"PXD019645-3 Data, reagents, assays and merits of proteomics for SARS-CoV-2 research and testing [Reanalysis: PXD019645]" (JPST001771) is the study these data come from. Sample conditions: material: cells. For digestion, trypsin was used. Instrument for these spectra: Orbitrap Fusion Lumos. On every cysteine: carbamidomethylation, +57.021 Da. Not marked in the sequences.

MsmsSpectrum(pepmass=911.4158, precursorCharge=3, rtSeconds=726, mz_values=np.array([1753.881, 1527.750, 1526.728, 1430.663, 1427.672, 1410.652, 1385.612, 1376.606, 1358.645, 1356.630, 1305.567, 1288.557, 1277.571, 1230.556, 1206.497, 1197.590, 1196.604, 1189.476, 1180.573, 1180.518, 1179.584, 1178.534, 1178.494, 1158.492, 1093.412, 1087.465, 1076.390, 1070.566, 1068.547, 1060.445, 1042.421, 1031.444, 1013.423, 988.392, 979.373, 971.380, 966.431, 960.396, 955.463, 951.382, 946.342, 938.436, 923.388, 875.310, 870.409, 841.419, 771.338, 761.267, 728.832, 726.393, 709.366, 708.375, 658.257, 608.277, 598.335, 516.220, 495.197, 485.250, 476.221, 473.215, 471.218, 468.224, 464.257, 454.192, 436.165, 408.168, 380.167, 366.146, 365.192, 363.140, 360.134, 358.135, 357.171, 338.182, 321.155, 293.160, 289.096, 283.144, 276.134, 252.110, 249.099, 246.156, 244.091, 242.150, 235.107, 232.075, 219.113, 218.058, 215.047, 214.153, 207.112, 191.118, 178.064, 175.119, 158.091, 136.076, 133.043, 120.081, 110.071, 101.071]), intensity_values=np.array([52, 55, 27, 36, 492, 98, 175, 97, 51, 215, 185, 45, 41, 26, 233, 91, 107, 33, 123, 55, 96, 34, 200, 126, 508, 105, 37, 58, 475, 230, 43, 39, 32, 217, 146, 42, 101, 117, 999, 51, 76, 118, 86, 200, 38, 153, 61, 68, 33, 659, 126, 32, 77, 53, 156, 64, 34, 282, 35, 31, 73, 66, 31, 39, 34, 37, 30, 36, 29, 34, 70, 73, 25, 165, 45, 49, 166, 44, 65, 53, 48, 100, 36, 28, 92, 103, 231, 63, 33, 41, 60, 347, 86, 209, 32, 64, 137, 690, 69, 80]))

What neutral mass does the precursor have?
Computed: 2731.226 Da. Method: (m/z − 1.00728) × 3.

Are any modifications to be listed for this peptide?
Nope.

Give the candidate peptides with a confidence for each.
FAGCYDQHNLVACQINDQIFYR
Assignment confidence: 99%

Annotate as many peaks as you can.
101.071 is Imm-Q, 110.071 is Imm-H, 120.081 is Imm-F, 133.043 is Imm-C(cam), 136.076 is Imm-Y, 158.091 is y1-NH3, 175.119 is y1, 191.118 is a2, 214.153 is int. QI-CO, 218.058 is int. GC, 219.113 is b2, 232.075 is int. AC, 242.150 is int. QI, 244.091 is int. DQ, 252.110 is int. HN, 276.134 is b3, 289.096 is int. CQ, 321.155 is y2-NH3, 338.182 is y2, 358.135 is int. NDQ, 360.134 is int. ACQ, 365.192 is int. HNL, 380.167 is int. QHN, 408.168 is a4, 436.165 is b4, 468.224 is y3-NH3, 471.218 is int. QIND, 473.215 is int. ACQI, 485.250 is y3, 495.197 is int. DQHN, 516.220 is int. CQIN, 598.335 is y4, 709.366 is y5-NH3, 726.393 is y5, 841.419 is y6, 938.436 is y7-NH3, 951.382 is a8, 955.463 is y7, 979.373 is b8, 1068.547 is y8, 1076.390 is b9-NH3, 1093.412 is b9, 1179.584 is y9-NH3, 1189.476 is b10-NH3, 1196.604 is y9, 1206.497 is b10, 1277.571 is a11, 1305.567 is b11, 1356.630 is y10, 1376.606 is b12, 1410.652 is y11-NH3, 1427.672 is y11, 1526.728 is y12, 1753.881 is y14

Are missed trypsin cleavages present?
No, none.

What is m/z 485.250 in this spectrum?
The ion at m/z 485.250 is y3, corresponding to the last 3 residues (FYR), charge 1+.

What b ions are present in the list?
b2, b3, b4, b8, b9, b10, b11 and b12.